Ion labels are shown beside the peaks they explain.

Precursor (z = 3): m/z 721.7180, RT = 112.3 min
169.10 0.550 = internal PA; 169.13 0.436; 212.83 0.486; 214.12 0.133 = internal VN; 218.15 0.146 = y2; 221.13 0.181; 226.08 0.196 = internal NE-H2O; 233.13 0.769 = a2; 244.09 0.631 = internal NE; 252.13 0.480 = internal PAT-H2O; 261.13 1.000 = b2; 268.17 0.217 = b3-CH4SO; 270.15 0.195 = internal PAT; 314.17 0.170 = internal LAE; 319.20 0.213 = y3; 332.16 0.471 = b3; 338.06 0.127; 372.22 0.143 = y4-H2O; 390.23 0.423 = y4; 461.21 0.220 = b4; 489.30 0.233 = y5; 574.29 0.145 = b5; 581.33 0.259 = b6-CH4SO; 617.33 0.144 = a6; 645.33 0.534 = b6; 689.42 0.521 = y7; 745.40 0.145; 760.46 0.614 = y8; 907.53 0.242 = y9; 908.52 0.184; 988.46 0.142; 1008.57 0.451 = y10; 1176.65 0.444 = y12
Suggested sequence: M(+15.99)LAELAVNEPATFASLVATAK
Estimated confidence: very high
Other candidates: none in contention
Mods: oxidation on M1 | Calculated mass: 2162.1293 Da | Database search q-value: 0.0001 | Precursor neutral mass: 2162.132 Da

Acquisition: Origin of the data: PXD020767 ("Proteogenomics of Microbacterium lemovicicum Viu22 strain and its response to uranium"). Taxonomy: Microbacterium sp. LEw-1055. Sample details: strain: Viu22. Digestion was done with trypsin. The instrument was Q Exactive HF.